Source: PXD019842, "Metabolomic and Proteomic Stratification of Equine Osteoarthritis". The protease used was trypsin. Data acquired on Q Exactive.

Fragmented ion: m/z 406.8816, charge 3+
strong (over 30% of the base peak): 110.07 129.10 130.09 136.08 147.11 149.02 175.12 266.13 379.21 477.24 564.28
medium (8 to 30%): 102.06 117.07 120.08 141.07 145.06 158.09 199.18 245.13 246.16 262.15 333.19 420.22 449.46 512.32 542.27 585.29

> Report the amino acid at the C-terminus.
Arginine (R)

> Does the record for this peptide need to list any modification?
No, nothing to report.

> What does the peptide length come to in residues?
12 residues long.

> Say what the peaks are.
175.12 = y1, 262.15 = y2, 333.19 = y3, 420.22 = y4, 477.24 = y5, 564.28 = y6, 266.13 = b3, 379.21 = b4, 542.27 = b5, 158.09 = y1-NH3, 245.13 = y2-NH3, 117.07 = internal-SG-CO, 145.06 = internal-SG, 110.07 = imm(H), 136.08 = imm(Y)

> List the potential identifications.
AGHIYISGSASR (99%)

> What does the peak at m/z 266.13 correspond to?
The peak at m/z 266.13 is assigned to b3, which represents the first 3 residues (AGH), charge 1+.

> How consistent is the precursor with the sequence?
Error in ppm: +6.3 (calculated m/z 406.8790).